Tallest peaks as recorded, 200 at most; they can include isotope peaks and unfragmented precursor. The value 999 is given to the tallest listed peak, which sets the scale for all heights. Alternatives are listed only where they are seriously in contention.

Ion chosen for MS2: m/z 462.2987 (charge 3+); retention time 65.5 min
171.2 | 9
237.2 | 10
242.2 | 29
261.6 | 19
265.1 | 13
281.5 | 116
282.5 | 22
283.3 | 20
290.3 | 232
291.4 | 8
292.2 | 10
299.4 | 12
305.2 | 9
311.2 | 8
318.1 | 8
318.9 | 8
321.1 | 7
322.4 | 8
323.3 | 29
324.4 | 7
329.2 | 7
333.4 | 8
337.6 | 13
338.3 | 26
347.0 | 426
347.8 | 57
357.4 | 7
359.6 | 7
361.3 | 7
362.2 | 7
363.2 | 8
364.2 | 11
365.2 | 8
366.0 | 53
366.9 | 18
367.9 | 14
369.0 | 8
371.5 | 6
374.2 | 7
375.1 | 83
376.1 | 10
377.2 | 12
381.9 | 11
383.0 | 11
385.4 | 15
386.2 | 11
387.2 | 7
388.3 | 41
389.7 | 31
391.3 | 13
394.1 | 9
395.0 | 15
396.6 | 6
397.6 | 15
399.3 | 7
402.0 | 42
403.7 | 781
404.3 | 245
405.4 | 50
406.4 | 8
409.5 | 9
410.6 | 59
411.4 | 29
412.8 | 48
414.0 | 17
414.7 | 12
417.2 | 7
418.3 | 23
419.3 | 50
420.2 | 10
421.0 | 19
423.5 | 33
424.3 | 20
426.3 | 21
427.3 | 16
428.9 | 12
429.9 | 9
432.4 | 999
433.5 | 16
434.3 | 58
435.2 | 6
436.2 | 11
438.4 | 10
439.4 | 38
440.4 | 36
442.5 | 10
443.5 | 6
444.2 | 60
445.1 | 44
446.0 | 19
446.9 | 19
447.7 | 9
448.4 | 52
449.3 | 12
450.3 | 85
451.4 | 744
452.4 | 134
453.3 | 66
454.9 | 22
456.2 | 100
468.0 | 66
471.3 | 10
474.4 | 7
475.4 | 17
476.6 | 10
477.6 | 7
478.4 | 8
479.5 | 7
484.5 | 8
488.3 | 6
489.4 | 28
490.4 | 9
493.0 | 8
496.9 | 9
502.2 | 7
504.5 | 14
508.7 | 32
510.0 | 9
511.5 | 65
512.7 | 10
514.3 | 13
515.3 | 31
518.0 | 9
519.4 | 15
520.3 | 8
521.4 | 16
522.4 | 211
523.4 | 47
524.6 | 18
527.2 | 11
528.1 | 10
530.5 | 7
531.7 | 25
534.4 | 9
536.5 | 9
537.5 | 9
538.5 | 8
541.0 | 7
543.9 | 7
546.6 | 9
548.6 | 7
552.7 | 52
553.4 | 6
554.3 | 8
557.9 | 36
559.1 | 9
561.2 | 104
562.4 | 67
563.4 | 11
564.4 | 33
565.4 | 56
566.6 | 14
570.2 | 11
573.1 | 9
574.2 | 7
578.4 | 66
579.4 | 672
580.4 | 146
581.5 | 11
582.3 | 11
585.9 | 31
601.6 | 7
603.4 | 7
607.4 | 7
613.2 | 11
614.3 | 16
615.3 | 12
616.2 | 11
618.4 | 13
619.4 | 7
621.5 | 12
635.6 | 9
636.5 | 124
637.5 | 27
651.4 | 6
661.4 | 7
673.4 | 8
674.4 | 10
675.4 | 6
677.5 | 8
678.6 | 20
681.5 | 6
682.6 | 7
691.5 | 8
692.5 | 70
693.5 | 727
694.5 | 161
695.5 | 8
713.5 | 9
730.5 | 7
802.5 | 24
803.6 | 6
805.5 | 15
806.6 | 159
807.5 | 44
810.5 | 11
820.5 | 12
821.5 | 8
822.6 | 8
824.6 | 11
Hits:
#1 [TMTpro]-FLQLGAK[TMTpro]	very strong, 99%
Modifications: a TMTpro tag on the N-terminus and a TMTpro tag on K7 | Precursor error: +0.5 ppm | Intensity explained: 61% | Backbone bonds with an ion: 5 of 6 | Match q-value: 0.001 | Protein: Mitochondrial inner membrane m-AAA protease component paraplegin (SPG7, Q9UQ90)
Explained peaks: y3++ at 290.3; y4++ at 347.0; b4++ at 403.7; b5++ at 432.4; y1-NH3 at 434.3; y1-NH3 M+1 at 435.2; y1 at 451.4; y1 M+1 at 452.4; precursor-H2O+++ at 456.2; y2 at 522.4; y2 M+1 at 523.4; b2 at 565.4; b2 M+1 at 566.6; y3 at 579.4; y3 M+1 at 580.4; y4 at 692.5; b3 at 693.5; b3 M+1 at 694.5; b4 at 806.6; b4 M+1 at 807.5

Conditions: The sample was obtained from Homo sapiens. Recorded for this sample: material: retina (macular punch inferior to fovea); mixed in multiplex: post-mortem interval 12 h and 18 h, 7 donors; fraction: high pH fraction 40% acetonitrile. Proteins were cut into peptides with trypsin. Tandem mass spectra were obtained on Orbitrap Eclipse by means of CID fragmentation. MS2 resolution: low (0.5 m/z tolerance).